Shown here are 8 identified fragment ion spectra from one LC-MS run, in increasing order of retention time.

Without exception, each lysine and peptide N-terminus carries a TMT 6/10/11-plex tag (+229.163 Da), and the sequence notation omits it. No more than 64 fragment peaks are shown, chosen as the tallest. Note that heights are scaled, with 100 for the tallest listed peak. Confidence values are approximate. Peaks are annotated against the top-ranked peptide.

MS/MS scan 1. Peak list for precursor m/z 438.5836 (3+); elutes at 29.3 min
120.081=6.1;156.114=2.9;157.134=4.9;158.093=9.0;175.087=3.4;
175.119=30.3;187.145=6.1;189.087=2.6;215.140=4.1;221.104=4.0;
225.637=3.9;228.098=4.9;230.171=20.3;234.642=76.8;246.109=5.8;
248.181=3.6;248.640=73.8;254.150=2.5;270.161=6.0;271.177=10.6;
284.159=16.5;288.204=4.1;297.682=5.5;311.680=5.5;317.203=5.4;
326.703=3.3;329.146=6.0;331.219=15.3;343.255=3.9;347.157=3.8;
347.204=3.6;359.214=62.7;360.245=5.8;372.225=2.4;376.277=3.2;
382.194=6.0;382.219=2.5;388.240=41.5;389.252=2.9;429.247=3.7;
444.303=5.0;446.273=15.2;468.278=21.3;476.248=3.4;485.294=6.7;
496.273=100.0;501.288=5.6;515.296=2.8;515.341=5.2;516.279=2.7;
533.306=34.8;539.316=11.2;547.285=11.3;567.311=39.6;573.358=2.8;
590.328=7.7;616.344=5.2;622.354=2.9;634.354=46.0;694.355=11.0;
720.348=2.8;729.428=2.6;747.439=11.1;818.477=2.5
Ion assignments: [(496.27, "b2"), (248.64, "b2++"), (359.21, "b1"), (634.35, "y6"), (567.31, "b3"), (533.31, "y5"), (175.12, "y1"), (468.28, "a2"), (230.17, "intact tag"), (284.16, "b3++"), (331.22, "a1"), (446.27, "y4"), (539.32, "a3"), (747.44, "y7"), (271.18, "y2-NH3"), (158.09, "y1-NH3"), (187.15, "LT-CO internal"), (246.11, "TSG internal"), (616.34, "y6-H2O"), (228.10, "TSG-H2O internal"), (288.20, "y2"), (215.14, "LT internal"), (347.16, "TSGT internal"), (429.25, "y4-NH3"), (389.25, "y3"), (515.30, "y5-H2O"), (516.28, "y5-NH3"), (729.43, "y7-H2O"), (189.09, "TS internal"), (818.48, "y8"), (382.22, "b5-H2O++"), (372.23, "y3-NH3")]
Match: EHALTSGTIR (very strong)
Monoisotopic mass: 1312.7302 Da | Precursor mass error: -0.9 ppm | Protein's organism: Drosophila melanogaster

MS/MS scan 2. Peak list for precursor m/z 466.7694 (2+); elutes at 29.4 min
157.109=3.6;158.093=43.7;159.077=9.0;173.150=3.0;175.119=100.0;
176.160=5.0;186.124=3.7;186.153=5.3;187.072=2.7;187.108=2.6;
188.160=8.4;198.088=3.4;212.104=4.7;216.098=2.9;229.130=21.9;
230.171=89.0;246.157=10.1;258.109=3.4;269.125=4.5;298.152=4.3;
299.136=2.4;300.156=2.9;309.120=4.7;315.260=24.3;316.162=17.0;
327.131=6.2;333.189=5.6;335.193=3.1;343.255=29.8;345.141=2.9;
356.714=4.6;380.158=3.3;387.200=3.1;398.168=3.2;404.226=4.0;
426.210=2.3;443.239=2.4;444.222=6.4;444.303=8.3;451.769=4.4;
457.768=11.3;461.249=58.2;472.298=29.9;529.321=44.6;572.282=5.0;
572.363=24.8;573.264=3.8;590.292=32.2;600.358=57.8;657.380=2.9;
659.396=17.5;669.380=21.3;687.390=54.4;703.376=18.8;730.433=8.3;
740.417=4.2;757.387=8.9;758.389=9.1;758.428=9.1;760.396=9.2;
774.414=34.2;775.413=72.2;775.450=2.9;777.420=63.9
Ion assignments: [(175.12, "y1"), (230.17, "intact tag"), (461.25, "y5"), (600.36, "b4"), (687.39, "b5"), (529.32, "b3"), (158.09, "y1-NH3"), (590.29, "y6"), (472.30, "b2"), (343.26, "b1"), (572.36, "a4"), (315.26, "a1"), (229.13, "y2-NH3"), (669.38, "b5-H2O"), (659.40, "a5"), (316.16, "y3-NH3"), (457.77, "p-H2O++"), (246.16, "y2"), (758.43, "b6"), (159.08, "AS internal"), (730.43, "a6"), (444.30, "a2"), (444.22, "y5-NH3"), (333.19, "y3"), (572.28, "y6-H2O"), (740.42, "b6-H2O"), (404.23, "y4"), (573.26, "y6-NH3"), (157.11, "y1-H2O"), (258.11, "EGA internal"), (198.09, "GAS-H2O internal"), (387.20, "y4-NH3"), (216.10, "GAS internal"), (345.14, "EGAS internal"), (187.07, "EG internal"), (443.24, "y5-H2O")]
Match: LEGASAR (strong)
Monoisotopic mass: 931.5290 Da | Precursor mass error: -5.1 ppm | Protein's organism: Drosophila melanogaster

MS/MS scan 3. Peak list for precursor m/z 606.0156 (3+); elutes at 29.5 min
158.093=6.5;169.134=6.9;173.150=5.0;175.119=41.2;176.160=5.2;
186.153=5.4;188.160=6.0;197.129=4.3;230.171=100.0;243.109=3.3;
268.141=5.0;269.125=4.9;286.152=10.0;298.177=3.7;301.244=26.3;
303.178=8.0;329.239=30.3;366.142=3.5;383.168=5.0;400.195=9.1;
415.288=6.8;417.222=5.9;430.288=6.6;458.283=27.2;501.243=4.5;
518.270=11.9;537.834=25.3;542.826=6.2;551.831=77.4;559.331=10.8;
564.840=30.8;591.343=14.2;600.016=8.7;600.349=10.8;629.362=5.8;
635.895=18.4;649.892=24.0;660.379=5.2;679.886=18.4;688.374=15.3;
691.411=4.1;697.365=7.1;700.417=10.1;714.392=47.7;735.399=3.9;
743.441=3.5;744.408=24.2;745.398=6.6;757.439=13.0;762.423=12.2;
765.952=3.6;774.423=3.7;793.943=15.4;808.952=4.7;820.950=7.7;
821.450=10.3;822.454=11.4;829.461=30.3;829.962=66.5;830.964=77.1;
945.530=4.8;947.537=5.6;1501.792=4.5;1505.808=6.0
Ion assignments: [(230.17, "intact tag"), (551.83, "b6++"), (714.39, "y6"), (175.12, "y1"), (564.84, "y8++"), (329.24, "b1"), (458.28, "b2"), (301.24, "a1"), (744.41, "y11++"), (649.89, "b8++"), (679.89, "y10++"), (688.37, "b4"), (757.44, "b10++"), (518.27, "y4"), (600.35, "p-H2O+++ isotope"), (559.33, "b3"), (700.42, "b9++"), (286.15, "y2-NH3"), (400.20, "y3-NH3"), (600.02, "p-H2O+++"), (303.18, "y2"), (697.37, "y6-NH3"), (169.13, "PV-CO internal"), (415.29, "GK internal"), (745.40, "b5"), (430.29, "a2"), (158.09, "y1-NH3"), (542.83, "b6-H2O++"), (417.22, "y3"), (629.36, "y9++"), (660.38, "a4"), (501.24, "y4-NH3"), (197.13, "PV internal"), (691.41, "b9-H2O++"), (735.40, "y11-H2O++"), (298.18, "PVT internal"), (243.11, "NQ internal")]
Match: VETEGKPVTNQR (very strong)
Monoisotopic mass: 1815.0256 Da | Precursor mass error: -0.3 ppm | Protein's organism: Drosophila melanogaster

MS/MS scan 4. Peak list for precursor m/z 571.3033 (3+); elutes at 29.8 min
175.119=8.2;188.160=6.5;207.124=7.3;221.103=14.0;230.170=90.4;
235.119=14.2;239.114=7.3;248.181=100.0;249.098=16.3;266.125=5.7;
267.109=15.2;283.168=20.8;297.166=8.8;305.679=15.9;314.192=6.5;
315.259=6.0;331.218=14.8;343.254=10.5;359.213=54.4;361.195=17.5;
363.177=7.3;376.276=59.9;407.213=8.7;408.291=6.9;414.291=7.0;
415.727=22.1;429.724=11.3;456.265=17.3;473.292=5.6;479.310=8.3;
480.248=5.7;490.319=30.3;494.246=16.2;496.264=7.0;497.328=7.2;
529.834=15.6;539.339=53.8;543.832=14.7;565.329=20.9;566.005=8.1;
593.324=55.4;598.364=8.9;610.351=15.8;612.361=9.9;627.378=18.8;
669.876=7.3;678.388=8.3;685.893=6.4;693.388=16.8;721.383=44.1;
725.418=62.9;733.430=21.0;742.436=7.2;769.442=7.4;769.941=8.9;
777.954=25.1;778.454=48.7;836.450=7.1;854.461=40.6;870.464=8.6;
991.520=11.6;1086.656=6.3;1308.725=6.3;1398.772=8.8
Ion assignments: [(230.17, "intact tag"), (725.42, "y3"), (376.28, "y1"), (593.32, "b3"), (359.21, "b1"), (539.34, "y2"), (721.38, "b4"), (854.46, "y4"), (565.33, "a3"), (361.20, "b4++"), (456.27, "b2"), (693.39, "a4"), (249.10, "HE-H2O internal"), (494.25, "b6++"), (267.11, "HE internal"), (331.22, "a1"), (235.12, "PH internal"), (991.52, "y5"), (429.72, "b5++"), (297.17, "b3++"), (239.11, "HE-CO internal"), (207.12, "PH-CO internal"), (363.18, "PHQ internal"), (836.45, "y4-H2O"), (496.26, "y5++"), (266.13, "HQ internal")]
Match: EPHQHEWYK (very strong)
Monoisotopic mass: 1710.8884 Da | Precursor mass error: -0.2 ppm | Protein's organism: Drosophila melanogaster

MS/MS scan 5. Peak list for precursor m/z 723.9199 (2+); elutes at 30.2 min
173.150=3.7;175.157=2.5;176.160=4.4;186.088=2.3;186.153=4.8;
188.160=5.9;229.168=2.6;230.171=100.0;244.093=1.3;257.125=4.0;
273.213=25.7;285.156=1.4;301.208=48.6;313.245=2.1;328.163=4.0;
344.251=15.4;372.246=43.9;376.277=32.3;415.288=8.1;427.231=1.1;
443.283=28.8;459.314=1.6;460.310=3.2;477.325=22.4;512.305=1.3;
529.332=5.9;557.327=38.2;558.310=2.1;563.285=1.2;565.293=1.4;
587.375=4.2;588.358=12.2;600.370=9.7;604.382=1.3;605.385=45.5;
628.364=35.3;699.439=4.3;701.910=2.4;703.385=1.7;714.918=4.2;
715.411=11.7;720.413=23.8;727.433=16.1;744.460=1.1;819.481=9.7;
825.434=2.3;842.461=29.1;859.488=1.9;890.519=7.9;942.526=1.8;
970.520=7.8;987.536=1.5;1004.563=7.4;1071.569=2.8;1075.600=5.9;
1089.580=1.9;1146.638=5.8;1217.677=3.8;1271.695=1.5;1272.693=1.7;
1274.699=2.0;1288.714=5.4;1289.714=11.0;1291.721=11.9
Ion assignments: [(230.17, "intact tag"), (301.21, "b1"), (605.39, "y3"), (372.25, "b2"), (557.33, "b4"), (628.36, "b5"), (376.28, "y1"), (842.46, "b7"), (443.28, "b3"), (273.21, "a1"), (720.41, "y4"), (477.33, "y2"), (727.43, "b6"), (344.25, "a2"), (588.36, "y3-NH3"), (715.41, "p-NH3++"), (600.37, "a5"), (819.48, "y5"), (415.29, "a3"), (890.52, "y6"), (970.52, "b8"), (1004.56, "y7"), (1075.60, "y8"), (529.33, "a4"), (1146.64, "y9"), (699.44, "a6"), (587.38, "y3-H2O"), (714.92, "p-H2O++"), (328.16, "AANA internal"), (257.13, "AAN internal"), (1071.57, "b9"), (825.43, "b7-NH3"), (186.09, "AN internal"), (942.53, "a8"), (703.39, "y4-NH3"), (459.31, "y2-H2O"), (987.54, "y7-NH3"), (285.16, "NAV internal"), (244.09, "DQ internal")]
Match: AAANAVDQTK (very strong)
Monoisotopic mass: 1445.8244 Da | Precursor mass error: +0.6 ppm

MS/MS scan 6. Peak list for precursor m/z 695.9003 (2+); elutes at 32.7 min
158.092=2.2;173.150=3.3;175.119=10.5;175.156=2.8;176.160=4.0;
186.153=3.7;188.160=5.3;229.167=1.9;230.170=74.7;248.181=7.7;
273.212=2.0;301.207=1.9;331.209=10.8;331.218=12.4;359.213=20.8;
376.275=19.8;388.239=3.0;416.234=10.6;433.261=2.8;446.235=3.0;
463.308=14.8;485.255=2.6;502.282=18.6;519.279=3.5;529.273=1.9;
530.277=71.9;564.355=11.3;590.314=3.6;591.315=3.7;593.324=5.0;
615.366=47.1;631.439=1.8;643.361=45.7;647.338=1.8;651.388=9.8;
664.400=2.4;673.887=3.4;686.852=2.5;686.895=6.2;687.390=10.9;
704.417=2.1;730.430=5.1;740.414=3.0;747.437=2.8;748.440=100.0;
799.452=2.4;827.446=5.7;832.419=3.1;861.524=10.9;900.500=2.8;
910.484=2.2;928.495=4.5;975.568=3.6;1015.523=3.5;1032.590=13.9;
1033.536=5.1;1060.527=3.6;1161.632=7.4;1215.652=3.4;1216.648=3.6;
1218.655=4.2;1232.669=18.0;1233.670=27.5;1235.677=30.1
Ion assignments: [(748.44, "y5"), (230.17, "intact tag"), (530.28, "b3"), (615.37, "a4"), (643.36, "b4"), (359.21, "b1"), (376.28, "y1"), (502.28, "a3"), (463.31, "y2"), (1032.59, "y8"), (331.22, "a1"), (564.36, "y3"), (687.39, "p-NH3++"), (861.52, "y6"), (416.23, "b2"), (651.39, "y4"), (686.90, "p-H2O++"), (827.45, "b6"), (730.43, "y5-H2O"), (928.50, "b7"), (975.57, "y7"), (1015.52, "b8"), (740.41, "b5"), (388.24, "a2"), (900.50, "a7"), (799.45, "a6"), (910.48, "b7-H2O")]
Match: EGNLPSTSK (very strong)
Monoisotopic mass: 1389.7869 Da | Precursor mass error: -0.6 ppm

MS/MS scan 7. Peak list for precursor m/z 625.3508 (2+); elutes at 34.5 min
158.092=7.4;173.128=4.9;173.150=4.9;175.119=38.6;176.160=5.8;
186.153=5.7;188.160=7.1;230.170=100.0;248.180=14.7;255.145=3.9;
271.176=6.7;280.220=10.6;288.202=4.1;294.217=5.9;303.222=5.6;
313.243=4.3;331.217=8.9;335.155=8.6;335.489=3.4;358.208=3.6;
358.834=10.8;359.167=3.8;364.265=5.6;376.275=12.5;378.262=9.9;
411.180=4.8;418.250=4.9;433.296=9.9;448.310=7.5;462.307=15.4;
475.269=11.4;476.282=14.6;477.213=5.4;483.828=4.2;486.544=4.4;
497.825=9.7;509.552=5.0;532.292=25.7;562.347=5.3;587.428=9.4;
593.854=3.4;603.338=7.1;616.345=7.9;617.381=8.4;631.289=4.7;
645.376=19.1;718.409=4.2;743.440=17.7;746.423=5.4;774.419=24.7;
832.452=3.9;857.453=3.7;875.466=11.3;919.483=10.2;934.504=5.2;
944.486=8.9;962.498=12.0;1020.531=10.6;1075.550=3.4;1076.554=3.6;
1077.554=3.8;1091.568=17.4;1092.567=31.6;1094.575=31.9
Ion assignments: [(230.17, "intact tag"), (175.12, "y1"), (532.29, "b3"), (774.42, "b5"), (645.38, "b4"), (476.28, "y4"), (962.50, "b7"), (875.47, "b6"), (919.48, "y8"), (331.22, "b1"), (944.49, "b7-H2O"), (617.38, "a4"), (616.35, "p-H2O++"), (158.09, "y1-NH3"), (271.18, "y2-NH3"), (303.22, "a1"), (746.42, "a5"), (934.50, "a7"), (418.25, "b2"), (718.41, "y6"), (288.20, "y2"), (832.45, "y7"), (857.45, "b6-H2O"), (358.21, "y3-NH3")]
Match: TSNLETSLR (very strong)
Monoisotopic mass: 1248.6877 Da | Precursor mass error: -0.5 ppm | Protein's organism: Drosophila melanogaster

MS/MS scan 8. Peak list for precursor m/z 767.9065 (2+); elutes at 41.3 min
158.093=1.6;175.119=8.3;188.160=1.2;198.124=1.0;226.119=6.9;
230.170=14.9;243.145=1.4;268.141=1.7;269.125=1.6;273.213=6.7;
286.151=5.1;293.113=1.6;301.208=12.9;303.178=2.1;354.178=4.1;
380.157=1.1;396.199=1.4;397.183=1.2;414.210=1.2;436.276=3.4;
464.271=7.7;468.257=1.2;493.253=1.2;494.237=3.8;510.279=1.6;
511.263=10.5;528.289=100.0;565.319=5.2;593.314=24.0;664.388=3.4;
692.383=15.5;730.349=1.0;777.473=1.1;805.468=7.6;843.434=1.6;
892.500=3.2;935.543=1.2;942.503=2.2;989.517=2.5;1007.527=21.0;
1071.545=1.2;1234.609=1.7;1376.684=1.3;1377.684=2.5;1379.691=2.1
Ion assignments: [(528.29, "y4"), (593.31, "b3"), (1007.53, "b7"), (692.38, "b4"), (230.17, "intact tag"), (301.21, "b1"), (511.26, "y4-NH3"), (175.12, "y1"), (464.27, "b2"), (805.47, "b5"), (226.12, "PQ internal"), (273.21, "a1"), (565.32, "a3"), (286.15, "y2-NH3"), (354.18, "PQQ internal"), (664.39, "a4"), (436.28, "a2"), (892.50, "b6"), (989.52, "b7-H2O"), (942.50, "y8"), (303.18, "y2"), (1234.61, "y10"), (293.11, "YE internal"), (158.09, "y1-NH3"), (843.43, "y7"), (510.28, "y4-H2O"), (1071.55, "y9"), (414.21, "y3-NH3"), (777.47, "a5"), (198.12, "PQ-CO internal"), (730.35, "y6")]
Match: AYEVLSDPQQR (very strong)
Monoisotopic mass: 1533.7990 Da | Precursor mass error: -0.4 ppm | Protein's organism: Drosophila melanogaster

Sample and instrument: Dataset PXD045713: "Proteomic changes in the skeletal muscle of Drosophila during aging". Species of origin: Drosophila melanogaster. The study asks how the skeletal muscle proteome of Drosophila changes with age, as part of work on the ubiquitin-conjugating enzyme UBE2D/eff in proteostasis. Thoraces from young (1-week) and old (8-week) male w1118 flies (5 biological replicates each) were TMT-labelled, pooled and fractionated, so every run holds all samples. Sample details: run type: fraction series; strain: w1118; material: thorax (skeletal muscle), male; mixed conditions: age 1 week and 8 weeks; fraction: 11. Peptides were produced with trypsin as the protease. Run on Orbitrap Fusion, fragmented with HCD.